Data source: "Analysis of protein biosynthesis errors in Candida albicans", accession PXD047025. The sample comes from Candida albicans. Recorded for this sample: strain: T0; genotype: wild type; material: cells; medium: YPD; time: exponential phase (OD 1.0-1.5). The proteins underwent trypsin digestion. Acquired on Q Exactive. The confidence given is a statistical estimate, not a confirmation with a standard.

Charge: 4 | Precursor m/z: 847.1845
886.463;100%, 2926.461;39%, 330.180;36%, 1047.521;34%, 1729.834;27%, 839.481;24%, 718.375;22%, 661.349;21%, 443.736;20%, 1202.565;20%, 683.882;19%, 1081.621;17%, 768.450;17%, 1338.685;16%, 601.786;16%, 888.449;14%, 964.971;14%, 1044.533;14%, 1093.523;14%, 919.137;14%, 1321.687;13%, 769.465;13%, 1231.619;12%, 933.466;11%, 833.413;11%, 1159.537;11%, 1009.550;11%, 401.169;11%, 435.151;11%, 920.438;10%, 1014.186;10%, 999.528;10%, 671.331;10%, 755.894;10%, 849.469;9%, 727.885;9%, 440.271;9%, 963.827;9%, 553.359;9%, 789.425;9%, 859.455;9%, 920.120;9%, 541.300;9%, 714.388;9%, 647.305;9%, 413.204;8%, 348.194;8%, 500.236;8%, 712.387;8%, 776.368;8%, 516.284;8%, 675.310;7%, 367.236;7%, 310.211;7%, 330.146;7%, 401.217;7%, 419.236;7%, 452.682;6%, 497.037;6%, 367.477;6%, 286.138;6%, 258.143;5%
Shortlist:
#1 FSLLAVTNNKLEQAQAM[Oxidation]GDQEEIASQLHKR (confidence 90%)
Mods: oxidation on M17
Elemental formula: C144H237N43O49S
Theoretical neutral mass: 3384.7096 Da
Precursor mass error: -0.2 ppm
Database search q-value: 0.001
Protein match: Ubiquitin carboxyl-terminal hydrolase (YUH2, A0A1D8PNY8)
Location: 228-257
Species: Candida albicans
Measured neutral mass: 3384.709 Da
Annotation:
886.463;100% (unknown), 2926.461;39% (unknown), 330.180;36% (b3-H2O), 1047.521;34% (unknown), 1729.834;27% (unknown), 839.481;24% (y7), 718.375;22% (y12-H2O^2), 661.349;21% (y11-NH3^2), 443.736;20% (unknown), 1202.565;20% (unknown), 683.882;19% (unknown), 1081.621;17% (y9), 768.450;17% (y6), 1338.685;16% (unknown), 601.786;16% (unknown), 888.449;14% (unknown), 964.971;14% (unknown), 1044.533;14% (unknown), 1093.523;14% (unknown), 919.137;14% (y24^3), 1321.687;13% (y11-NH3), 769.465;13% (unknown), 1231.619;12% (unknown), 933.466;11% (unknown), 833.413;11% (unknown), 1159.537;11% (unknown), 1009.550;11% (unknown), 401.169;11% (unknown), 435.151;11% (unknown), 920.438;10% (y16-NH3^2), 1014.186;10% (unknown), 999.528;10% (unknown), 671.331;10% (unknown), 755.894;10% (y13^2), 849.469;9% (unknown), 727.885;9% (unknown), 440.271;9% (y3), 963.827;9% (unknown), 553.359;9% (y4), 789.425;9% (unknown), 859.455;9% (unknown), 920.120;9% (unknown), 541.300;9% (y9^2), 714.388;9% (unknown), 647.305;9% (unknown), 413.204;8% (unknown), 348.194;8% (b3), 500.236;8% (int. QEEI), 712.387;8% (unknown), 776.368;8% (unknown), 516.284;8% (unknown), 675.310;7% (unknown), 367.236;7% (unknown), 310.211;7% (unknown), 330.146;7% (unknown), 401.217;7% (unknown), 419.236;7% (unknown), 452.682;6% (unknown), 497.037;6% (unknown), 367.477;6% (unknown), 286.138;6% (unknown), 258.143;5% (unknown)